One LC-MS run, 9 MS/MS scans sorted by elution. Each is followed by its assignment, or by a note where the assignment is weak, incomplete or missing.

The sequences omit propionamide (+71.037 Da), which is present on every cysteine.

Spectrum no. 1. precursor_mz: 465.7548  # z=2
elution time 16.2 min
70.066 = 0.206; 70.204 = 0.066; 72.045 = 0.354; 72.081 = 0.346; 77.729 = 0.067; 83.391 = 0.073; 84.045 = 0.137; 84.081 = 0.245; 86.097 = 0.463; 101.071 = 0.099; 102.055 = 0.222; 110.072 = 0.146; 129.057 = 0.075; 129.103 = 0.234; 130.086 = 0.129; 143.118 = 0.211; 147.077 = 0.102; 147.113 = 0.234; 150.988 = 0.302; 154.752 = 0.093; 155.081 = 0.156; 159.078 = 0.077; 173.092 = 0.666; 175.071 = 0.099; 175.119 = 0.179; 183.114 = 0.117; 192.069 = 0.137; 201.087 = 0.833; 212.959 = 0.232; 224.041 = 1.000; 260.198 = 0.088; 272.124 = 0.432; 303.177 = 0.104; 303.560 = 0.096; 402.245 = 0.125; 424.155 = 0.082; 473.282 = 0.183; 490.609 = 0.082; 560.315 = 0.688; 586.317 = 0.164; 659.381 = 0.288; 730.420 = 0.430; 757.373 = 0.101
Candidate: AEAVSAVQR
Estimated confidence: firm, 99%
Runners-up: none in contention
Annotation:
* 72.081 = V immonium
* 84.045 = E-H2O immonium
* 101.071 = Q immonium
* 102.055 = E immonium
* 159.078 = int(SA)
* 173.092 = a2
* 175.119 = y1
* 201.087 = b2
* 272.124 = b3
* 303.177 = y2
* 402.245 = y3
* 473.282 = y4
* 560.315 = y5
* 659.381 = y6
* 730.420 = y7

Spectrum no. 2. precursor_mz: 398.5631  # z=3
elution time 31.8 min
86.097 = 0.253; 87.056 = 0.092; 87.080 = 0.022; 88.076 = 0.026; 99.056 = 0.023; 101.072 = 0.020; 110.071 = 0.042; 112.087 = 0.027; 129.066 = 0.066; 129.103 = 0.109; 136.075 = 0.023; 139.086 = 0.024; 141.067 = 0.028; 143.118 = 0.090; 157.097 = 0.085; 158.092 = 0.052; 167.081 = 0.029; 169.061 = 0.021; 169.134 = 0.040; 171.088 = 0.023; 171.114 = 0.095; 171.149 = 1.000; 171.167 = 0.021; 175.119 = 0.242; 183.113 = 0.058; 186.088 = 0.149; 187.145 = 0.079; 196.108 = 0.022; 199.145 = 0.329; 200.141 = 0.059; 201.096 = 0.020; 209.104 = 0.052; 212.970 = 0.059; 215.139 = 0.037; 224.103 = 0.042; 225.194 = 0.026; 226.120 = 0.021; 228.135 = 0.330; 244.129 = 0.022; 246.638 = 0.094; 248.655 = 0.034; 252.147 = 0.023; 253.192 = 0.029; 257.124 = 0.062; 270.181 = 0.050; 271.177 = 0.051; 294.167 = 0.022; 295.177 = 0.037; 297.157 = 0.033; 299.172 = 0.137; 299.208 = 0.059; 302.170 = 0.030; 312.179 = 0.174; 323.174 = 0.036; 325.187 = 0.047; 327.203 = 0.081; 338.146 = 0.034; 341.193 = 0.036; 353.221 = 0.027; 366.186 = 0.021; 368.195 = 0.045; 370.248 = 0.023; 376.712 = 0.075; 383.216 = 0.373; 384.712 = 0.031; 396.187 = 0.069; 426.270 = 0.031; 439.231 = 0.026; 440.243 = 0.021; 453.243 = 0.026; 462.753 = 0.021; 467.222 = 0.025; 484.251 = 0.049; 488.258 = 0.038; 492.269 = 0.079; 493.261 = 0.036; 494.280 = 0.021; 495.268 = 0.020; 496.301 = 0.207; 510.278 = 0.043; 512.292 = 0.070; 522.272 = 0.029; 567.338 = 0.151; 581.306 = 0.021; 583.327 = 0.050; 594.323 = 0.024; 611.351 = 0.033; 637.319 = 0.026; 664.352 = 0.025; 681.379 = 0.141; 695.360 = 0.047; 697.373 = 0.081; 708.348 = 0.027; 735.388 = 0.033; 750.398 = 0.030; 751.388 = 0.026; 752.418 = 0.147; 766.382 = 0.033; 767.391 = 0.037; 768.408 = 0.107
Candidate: none found

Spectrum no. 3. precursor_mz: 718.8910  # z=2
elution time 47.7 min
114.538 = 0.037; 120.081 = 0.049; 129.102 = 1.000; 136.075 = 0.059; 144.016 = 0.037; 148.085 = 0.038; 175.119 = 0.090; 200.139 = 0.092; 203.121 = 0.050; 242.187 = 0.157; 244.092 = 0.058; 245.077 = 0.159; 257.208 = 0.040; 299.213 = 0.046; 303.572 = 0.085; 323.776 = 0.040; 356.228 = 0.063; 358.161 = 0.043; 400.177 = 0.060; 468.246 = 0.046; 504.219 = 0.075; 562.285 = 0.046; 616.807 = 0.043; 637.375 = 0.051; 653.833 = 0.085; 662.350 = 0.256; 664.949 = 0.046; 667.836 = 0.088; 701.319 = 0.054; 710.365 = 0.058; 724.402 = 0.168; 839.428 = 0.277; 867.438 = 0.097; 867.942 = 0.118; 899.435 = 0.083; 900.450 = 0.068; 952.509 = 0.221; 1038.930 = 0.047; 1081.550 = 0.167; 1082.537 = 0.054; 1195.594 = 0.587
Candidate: IKNEIDSTLTFR
Estimated confidence: good, 90%
Runners-up: none in contention
Annotation:
* 120.081 = F immonium
* 175.119 = y1
* 242.187 = b2
* 244.092 = int(NE)
* 356.228 = b3
* 358.161 = int(EID)
* 468.246 = b4-NH3
* 637.375 = y5
* 653.833 = y11-NH3^2
* 662.350 = y11^2
* 724.402 = y6
* 839.428 = y7
* 952.509 = y8
* 1081.550 = y9
* 1195.594 = y10

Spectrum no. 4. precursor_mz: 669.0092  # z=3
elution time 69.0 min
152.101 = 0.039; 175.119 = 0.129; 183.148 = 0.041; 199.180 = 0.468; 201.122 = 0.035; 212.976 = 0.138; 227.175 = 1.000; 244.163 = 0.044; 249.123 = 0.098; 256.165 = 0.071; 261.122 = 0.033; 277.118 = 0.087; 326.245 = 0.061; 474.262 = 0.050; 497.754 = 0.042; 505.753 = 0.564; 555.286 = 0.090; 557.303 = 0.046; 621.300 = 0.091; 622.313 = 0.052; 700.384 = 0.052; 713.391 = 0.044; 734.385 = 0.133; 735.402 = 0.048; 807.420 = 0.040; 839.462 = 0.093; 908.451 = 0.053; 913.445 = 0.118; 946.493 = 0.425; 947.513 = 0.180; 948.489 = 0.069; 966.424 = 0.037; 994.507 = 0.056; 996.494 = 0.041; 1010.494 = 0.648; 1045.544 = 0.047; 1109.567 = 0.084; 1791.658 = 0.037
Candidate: MPGGGPERLVPGGFWTFAK with an M+1 precursor
Estimated confidence: tentative, 60%
Runners-up: anything else - tentative, 40%
Annotation:
* 201.122 = y2-NH3
* 497.754 = b10^2
* 505.753 = y9^2
* 555.286 = y10^2
* 913.445 = y8
* 994.507 = b10
* 1010.494 = y9
* 1109.567 = y10

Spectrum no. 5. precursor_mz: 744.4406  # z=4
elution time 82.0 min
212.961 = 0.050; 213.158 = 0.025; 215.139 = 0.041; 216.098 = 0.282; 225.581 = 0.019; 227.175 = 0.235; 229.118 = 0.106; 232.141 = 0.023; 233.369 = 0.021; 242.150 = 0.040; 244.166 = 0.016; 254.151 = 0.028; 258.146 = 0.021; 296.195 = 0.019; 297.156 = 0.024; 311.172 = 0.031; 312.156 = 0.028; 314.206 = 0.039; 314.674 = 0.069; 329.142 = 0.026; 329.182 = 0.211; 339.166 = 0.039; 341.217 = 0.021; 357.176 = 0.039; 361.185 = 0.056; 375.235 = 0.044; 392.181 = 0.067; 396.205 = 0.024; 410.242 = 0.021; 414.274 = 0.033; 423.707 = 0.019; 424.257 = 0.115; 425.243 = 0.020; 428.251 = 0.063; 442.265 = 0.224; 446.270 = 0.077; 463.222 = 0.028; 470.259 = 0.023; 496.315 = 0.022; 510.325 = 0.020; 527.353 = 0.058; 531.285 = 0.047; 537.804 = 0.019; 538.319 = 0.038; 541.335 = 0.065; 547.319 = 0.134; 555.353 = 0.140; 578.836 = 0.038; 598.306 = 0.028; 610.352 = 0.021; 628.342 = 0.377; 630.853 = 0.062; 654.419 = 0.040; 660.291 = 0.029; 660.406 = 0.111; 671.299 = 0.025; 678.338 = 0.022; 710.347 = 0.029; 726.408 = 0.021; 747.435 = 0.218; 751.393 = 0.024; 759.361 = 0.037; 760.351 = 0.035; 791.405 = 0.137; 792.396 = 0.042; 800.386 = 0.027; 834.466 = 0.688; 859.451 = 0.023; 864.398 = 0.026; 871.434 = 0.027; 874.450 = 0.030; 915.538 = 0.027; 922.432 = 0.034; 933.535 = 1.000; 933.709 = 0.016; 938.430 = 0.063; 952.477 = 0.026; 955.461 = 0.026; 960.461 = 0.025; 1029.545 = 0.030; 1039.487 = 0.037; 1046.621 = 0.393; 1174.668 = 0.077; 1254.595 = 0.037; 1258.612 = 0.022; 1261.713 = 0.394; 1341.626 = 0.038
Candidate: no reliable match

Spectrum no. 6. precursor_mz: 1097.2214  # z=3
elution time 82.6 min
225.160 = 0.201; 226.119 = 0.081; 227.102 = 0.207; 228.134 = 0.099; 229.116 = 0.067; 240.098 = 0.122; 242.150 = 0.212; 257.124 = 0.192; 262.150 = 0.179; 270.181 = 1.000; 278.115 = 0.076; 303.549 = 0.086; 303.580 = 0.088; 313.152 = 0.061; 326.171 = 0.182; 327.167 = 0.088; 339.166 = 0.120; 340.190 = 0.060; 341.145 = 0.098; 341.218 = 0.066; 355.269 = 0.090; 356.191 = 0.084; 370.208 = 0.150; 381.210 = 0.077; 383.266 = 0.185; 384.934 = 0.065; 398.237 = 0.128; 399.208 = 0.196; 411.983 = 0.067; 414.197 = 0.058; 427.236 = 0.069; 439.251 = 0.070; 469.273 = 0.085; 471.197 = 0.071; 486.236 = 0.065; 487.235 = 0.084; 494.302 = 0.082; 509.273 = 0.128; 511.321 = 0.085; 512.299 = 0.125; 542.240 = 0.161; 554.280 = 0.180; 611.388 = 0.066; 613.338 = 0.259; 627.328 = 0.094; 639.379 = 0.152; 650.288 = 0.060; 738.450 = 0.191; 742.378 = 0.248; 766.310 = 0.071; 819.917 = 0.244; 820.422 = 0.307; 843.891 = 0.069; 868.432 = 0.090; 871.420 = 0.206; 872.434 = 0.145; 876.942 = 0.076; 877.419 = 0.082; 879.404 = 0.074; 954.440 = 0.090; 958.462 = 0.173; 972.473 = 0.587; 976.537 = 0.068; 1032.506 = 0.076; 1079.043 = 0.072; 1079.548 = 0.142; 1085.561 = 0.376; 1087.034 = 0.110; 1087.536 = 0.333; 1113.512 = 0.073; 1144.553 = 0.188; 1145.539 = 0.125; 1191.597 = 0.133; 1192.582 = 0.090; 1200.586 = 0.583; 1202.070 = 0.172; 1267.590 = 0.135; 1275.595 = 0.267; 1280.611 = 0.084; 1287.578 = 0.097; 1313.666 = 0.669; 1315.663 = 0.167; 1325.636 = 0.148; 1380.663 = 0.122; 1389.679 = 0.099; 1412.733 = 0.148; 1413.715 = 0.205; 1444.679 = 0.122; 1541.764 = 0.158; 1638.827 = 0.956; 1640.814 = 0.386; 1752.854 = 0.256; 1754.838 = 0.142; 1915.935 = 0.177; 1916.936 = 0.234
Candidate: TNYRMYSYVTKELPQLVNDNFPVDPQR with an M+2 precursor
Estimated confidence: speculative, 25%
Runners-up: anything else - fair, 75%
Annotation:
* 356.191 = y6^2
* 819.917 = y14^2
* 820.422 = y14^2 isotope
* 972.473 = y8
* 1087.536 = y9
* 1280.611 = b21-NH3^2
* 1389.679 = b11-H2O
* 1413.715 = y12
* 1444.679 = b24^2
* 1541.764 = y13
* 1638.827 = y14

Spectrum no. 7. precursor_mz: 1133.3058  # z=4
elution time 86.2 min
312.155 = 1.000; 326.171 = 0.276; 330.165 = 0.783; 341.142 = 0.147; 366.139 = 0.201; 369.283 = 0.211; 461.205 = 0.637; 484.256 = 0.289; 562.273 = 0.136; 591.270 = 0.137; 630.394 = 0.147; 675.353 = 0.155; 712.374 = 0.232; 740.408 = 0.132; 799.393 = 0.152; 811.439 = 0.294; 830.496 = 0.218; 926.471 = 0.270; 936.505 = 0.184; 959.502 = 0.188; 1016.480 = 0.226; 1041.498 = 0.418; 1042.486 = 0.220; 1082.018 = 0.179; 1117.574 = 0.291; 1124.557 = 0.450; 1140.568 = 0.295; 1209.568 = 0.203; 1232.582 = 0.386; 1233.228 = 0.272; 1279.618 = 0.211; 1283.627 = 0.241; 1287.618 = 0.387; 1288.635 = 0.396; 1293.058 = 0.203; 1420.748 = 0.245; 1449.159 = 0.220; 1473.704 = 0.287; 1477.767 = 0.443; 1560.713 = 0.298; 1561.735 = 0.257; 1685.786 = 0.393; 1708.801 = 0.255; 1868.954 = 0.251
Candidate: DTLMITGTPEVTCVVVNVGHDNPEVQFSWFVDDVEVHTAR with an M+3 precursor
Estimated confidence: speculative, 35%
Runners-up: DTLMITGTPEVTCVVVN[Deamidated]VGHDNPEVQFSWFVDDVEVHTAR with an M+2 precursor - speculative, 25%; DTLMITGTPEVTCVVVNVGHDN[Deamidated]PEVQFSWFVDDVEVHTAR with an M+2 precursor - speculative, 25%; DTLMITGTPEVTCVVVNVGHDNPEVQ[Deamidated]FSWFVDDVEVHTAR with an M+2 precursor - speculative, 5%
Deamidation and a 13C precursor both add about 1 Da.
Annotation under the best match:
* 312.155 = b3-H2O
* 326.171 = int(PEV)
* 330.165 = b3
* 341.142 = int(NPE)
* 461.205 = b4
* 484.256 = y4
* 562.273 = y10-NH3^2
* 712.374 = y6
* 811.439 = y7
* 926.471 = y8
* 1041.498 = y9
* 1140.568 = y10
* 1232.582 = b23^2
* 1287.618 = y11
* 1473.704 = y12
* 1685.786 = b30-NH3^2

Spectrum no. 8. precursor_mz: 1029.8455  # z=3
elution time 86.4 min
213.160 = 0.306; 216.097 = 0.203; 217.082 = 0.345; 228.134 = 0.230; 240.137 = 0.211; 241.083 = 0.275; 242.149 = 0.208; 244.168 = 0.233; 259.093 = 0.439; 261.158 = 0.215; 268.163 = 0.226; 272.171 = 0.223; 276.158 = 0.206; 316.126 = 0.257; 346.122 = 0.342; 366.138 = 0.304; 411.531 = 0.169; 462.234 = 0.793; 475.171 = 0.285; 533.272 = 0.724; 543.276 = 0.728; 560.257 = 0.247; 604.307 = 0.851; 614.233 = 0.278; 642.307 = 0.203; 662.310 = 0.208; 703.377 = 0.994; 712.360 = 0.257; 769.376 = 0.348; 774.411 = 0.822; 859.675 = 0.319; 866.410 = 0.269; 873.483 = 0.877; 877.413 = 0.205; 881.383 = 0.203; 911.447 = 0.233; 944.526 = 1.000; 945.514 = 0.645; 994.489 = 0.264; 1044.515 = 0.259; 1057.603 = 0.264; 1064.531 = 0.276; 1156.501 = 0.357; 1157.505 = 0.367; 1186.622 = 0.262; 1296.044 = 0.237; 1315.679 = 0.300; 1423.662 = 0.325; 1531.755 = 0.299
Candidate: LVSNEPEEEELATLSEEEIAVAVAAWEK with an M+2 precursor
Estimated confidence: firm, 99%
Runners-up: none in contention
Annotation:
* 213.160 = b2
* 217.082 = int(SE)
* 241.083 = int(EE-H2O)
* 242.149 = int(AVA)
* 259.093 = int(EE)
* 276.158 = y2
* 346.122 = int(SEE)
* 462.234 = y3
* 475.171 = int(SEEE)
* 533.272 = y4
* 543.276 = b5
* 604.307 = y5
* 614.233 = int(PEEEE)
* 703.377 = y6
* 769.376 = b7
* 774.411 = y7
* 873.483 = y8
* 881.383 = b8-NH3
* 944.526 = y9
* 1057.603 = y10
* 1156.501 = b10
* 1157.505 = b10 isotope
* 1315.679 = y12
* 1423.662 = b13-H2O
* 1531.755 = y14

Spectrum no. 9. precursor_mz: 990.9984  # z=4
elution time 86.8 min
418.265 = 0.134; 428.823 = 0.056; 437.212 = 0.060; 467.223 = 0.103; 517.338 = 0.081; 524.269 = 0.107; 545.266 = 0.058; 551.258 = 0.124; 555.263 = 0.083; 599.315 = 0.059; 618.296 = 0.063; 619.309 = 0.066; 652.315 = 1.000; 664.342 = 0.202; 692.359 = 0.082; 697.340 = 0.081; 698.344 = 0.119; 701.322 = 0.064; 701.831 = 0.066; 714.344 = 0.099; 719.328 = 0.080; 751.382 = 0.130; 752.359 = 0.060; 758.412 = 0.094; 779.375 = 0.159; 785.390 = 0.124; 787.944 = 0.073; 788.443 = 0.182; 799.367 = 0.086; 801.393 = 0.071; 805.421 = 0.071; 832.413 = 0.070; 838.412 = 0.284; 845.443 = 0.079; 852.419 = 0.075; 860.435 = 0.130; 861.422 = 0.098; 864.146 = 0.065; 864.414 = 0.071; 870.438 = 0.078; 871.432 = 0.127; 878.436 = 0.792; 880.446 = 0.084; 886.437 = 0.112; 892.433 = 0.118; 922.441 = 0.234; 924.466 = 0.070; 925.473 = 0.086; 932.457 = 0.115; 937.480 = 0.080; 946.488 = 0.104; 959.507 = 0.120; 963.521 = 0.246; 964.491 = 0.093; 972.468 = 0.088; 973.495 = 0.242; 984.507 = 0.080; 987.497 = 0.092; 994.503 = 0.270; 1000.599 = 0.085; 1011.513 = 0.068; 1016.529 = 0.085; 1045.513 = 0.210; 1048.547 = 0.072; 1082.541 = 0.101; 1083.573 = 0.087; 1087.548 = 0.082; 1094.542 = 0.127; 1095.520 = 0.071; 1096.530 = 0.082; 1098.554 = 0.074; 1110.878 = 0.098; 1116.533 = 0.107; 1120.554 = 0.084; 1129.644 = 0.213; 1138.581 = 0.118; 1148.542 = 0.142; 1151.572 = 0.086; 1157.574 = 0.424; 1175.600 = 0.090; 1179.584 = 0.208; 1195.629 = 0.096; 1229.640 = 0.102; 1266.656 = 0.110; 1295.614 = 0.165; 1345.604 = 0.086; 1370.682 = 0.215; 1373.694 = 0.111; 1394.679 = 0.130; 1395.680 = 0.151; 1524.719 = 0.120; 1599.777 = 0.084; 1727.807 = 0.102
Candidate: WKGENVATTEVADTVGLVDFVEEVNVYGVSVPGHEGR with an M+2 precursor
Estimated confidence: good, 90%
Runners-up: none in contention
Annotation:
* 555.263 = y5
* 652.315 = y6
* 697.340 = b6-NH3
* 698.344 = b6-NH3 isotope
* 701.322 = b13^2
* 714.344 = b6
* 751.382 = y7
* 785.390 = b7
* 801.393 = b15^2
* 838.412 = y8
* 864.414 = y16^2
* 886.437 = b8
* 937.480 = y9
* 987.497 = b9
* 994.503 = y10
* 1082.541 = y31^3
* 1094.542 = y20^2
* 1116.533 = b10
* 1157.574 = y11
* 1179.584 = y22^2
* 1370.682 = y13
* 1727.807 = y16

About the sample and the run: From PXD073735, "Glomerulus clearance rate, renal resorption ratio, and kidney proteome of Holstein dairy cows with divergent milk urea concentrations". The material is from Bos taurus. Digestion of the proteins employed trypsin. The measurements were made on Q Exactive HF.